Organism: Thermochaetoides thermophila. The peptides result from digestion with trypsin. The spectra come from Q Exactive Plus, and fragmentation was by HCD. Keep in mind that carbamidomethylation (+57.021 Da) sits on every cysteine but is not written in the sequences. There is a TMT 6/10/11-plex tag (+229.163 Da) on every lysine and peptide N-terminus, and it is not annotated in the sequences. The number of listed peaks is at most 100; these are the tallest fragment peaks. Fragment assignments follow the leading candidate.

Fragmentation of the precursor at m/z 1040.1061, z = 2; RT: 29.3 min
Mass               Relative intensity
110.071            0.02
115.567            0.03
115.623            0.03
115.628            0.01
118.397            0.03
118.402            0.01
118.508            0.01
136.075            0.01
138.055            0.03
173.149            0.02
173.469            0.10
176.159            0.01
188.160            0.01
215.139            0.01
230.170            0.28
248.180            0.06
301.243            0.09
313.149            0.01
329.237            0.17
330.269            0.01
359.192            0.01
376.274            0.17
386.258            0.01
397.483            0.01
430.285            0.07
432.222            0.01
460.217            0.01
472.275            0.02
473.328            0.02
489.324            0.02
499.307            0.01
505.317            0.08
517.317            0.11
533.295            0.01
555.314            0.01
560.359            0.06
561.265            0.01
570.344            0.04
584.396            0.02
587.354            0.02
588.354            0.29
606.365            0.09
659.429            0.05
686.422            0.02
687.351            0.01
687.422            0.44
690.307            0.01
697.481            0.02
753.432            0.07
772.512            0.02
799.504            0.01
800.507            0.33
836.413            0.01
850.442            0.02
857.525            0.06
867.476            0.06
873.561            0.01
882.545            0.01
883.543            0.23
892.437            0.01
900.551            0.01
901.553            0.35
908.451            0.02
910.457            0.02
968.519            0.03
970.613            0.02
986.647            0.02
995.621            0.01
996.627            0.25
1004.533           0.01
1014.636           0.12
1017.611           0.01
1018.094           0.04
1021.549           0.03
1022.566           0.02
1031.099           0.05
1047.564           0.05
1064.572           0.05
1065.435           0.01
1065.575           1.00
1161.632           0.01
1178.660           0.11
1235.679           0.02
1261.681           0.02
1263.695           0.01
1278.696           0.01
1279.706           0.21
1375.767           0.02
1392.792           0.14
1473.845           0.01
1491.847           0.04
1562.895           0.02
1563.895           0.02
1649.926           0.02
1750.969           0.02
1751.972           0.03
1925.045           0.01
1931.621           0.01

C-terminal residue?
K, lysine.

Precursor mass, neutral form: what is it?
Evaluating 2 × (m/z − 1.00728) gives 2078.198 Da.

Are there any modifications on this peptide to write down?
No.

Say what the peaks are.
ion	m/z
y1 +K	376.274
y2 +E	505.317
y3 +T	606.365
y4 +F	753.432
y5 +N	867.476
y6 +T	968.519
y7 +P	1065.575
y7++	533.295
y8 +I	1178.660
y9 +T	1279.706
y10 +I	1392.792
y11 +V	1491.847
y12 +A	1562.895
y13 +S	1649.926
y14 +T	1750.969
b1 +V	329.237
b2 +T	430.285
b3 +S	517.317
b4 +A	588.354
b5 +V	687.422
b6 +I	800.507
b7 +T	901.553
b8 +I	1014.636
b12	1473.845
y5-NH3	850.442
y7-H2O	1047.564
y8-NH3	1161.632
y10-NH3	1375.767
b3-H2O	499.307
b4-H2O	570.344
b7-H2O	883.543
b8-H2O	996.627
a1	301.243
a3	489.324
a4	560.359
a5	659.429
a6	772.512
a7	873.561
a8	986.647
precursor-H2O++	1031.099
IT internal	215.139
PTN internal	313.149
TSAV internal	359.192
PTNF internal	460.217
PTNFT internal	561.265
PTNFTE internal	690.307
cleaved tag	230.170
y12 13C	1563.895
y14 13C	1751.972

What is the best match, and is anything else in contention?
VTSAVITIPTNFTEK (confidence 99%)

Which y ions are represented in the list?
y1, y2, y3, y4, y5, y6, y7, y8, y9, y10, y11, y12, y13 and y14.

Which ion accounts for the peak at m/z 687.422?
Peak at m/z 687.422, assigned b5: the first 5 residues (VTSAV), charge 1+.

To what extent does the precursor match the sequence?
Error -2.5 ppm vs. calculated m/z 1040.1087.